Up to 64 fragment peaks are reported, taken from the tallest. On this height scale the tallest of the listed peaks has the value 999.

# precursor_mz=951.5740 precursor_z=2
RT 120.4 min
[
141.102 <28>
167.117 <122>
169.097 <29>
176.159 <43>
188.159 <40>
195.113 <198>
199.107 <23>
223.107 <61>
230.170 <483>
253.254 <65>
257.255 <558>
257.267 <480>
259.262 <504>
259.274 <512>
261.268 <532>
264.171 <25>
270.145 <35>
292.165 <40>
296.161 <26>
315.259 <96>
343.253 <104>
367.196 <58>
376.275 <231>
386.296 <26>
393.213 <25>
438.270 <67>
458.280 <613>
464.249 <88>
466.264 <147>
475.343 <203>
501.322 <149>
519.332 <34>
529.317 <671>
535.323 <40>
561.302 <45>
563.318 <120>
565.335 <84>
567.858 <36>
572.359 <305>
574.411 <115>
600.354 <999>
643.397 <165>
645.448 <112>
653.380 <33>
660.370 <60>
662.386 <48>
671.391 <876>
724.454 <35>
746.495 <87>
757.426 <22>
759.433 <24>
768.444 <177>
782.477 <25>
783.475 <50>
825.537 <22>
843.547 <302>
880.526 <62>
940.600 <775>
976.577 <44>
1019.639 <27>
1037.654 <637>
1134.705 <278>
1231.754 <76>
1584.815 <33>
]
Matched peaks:
m/z 600.354: b4
m/z 671.391: b5
m/z 940.600: y7
m/z 529.317: b3
m/z 1037.654: y8
m/z 458.280: b2
m/z 230.170: cleaved tag
m/z 572.359: a4
m/z 843.547: y6
m/z 1134.705: y9
m/z 376.275: y1
m/z 475.343: y2
m/z 195.113: internal-PP
m/z 768.444: b6
m/z 643.397: a5
m/z 501.322: a3
m/z 466.264: internal-PPTAV
m/z 167.117: internal-PP-CO
m/z 563.318: internal-PPPTAV
m/z 574.411: y3
m/z 645.448: y4
m/z 343.253: b1
m/z 315.259: a1
m/z 464.249: internal-PPPTA
m/z 746.495: y5
m/z 565.335: internal-PPTAVV
m/z 1231.754: y10
m/z 367.196: internal-PPTA
m/z 561.302: internal-PPPPTA
m/z 292.165: internal-PPP
m/z 567.858: y9++
m/z 270.145: internal-PTA
m/z 519.332: y8++
m/z 653.380: b5-H2O
m/z 169.097: internal-AP
m/z 141.102: internal-AP-CO
m/z 1019.639: y8-H2O
m/z 296.161: internal-PPT
m/z 393.213: internal-PPPT
m/z 199.107: internal-PT
m/z 825.537: y6-H2O
Proposed peptide: [+229.1629]-LDAAAPPPPPTAVVK[+229.1629], 0.75
Observed mass: 1901.133 Da

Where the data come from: Sampled organism(s): Mytilus galloprovincialis. Sample details: material: oocytes; multiplexed conditions: seawater control, DMSO 1.5 M, ethylene glycol 1.5 M, each cryoprotectant with flash freezing or monitored slow freezing; fraction: 5. The enzyme used for digestion was trypsin. Acquisition was done on LTQ Orbitrap Elite.